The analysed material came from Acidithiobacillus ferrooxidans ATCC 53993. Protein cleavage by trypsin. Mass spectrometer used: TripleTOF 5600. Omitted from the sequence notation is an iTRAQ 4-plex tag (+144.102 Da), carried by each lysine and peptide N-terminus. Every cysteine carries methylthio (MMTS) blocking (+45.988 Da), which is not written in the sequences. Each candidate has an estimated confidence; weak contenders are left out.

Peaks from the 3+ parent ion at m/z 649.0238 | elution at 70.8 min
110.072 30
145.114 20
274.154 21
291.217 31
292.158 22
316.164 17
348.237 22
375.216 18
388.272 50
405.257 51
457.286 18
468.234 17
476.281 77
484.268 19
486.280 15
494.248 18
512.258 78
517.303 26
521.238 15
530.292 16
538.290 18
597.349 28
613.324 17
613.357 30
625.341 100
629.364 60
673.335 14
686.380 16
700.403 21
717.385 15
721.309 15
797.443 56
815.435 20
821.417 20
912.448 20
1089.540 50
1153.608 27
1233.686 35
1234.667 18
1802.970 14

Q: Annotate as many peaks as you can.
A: y1 at 291.217, y2 at 348.237, y3 at 405.257, y5 at 613.357, y7 at 797.443, y8 at 912.448, b1 at 274.154, b3 at 512.258, b4 at 625.341, b8(2+) at 517.303, b3-H2O at 494.248, a3 at 484.268, a4 at 597.349, immonium H at 110.072

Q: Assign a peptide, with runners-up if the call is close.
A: ETHLPVIVDPSHAGGK
Match confidence: 99%

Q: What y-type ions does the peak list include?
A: y1, y2, y3, y5, y7 and y8.

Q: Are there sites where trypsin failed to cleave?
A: None were missed.

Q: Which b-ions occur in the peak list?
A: b1, b3, b4 and b8.